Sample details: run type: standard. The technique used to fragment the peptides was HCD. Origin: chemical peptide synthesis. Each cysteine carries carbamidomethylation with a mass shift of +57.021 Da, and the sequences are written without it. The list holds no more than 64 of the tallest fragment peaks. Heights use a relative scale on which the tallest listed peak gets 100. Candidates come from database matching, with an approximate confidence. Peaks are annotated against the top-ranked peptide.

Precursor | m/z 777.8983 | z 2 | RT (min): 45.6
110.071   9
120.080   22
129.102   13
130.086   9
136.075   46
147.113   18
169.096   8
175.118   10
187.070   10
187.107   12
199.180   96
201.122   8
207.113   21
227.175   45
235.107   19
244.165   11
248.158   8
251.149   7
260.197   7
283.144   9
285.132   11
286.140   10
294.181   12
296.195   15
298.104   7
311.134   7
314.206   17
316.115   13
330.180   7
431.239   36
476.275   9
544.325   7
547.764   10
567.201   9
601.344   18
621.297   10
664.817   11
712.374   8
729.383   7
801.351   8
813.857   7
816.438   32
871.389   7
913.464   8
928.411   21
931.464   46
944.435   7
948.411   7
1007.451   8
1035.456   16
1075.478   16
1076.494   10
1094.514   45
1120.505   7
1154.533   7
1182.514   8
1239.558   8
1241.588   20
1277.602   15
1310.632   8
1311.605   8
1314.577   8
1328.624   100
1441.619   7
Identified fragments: {"y1 +K": 147.113, "y2 +F": 294.181, "y3 +H": 431.239, "y4 +I": 544.325, "y5 +G": 601.344, "y7 +SQ": 816.438, "y8 +D": 931.464, "y9 +Y": 1094.514, "y9++": 547.764, "y10 +F": 1241.588, "y10++": 621.297, "y11 +S": 1328.624, "y11++": 664.817, "b2 +II": 227.175, "b3 +S": 314.206, "y1-H2O": 129.102, "y1-NH3": 130.086, "y6-NH3": 712.374, "y11-NH3": 1311.605, "b3-H2O": 296.195, "a2": 199.180, "internal-IS": 201.122, "internal-SF-CO": 207.113, "internal-SF": 235.107, "internal-IH": 251.149, "internal-HF": 285.132, "immonium H": 110.071, "immonium F": 120.080, "immonium Y": 136.075}
Candidates, best first:
- IISFYDSQGIHFK (confidence 99%)
PTMs: none
Share of listed intensity explained: 68%
Bonds covered: 10 of 12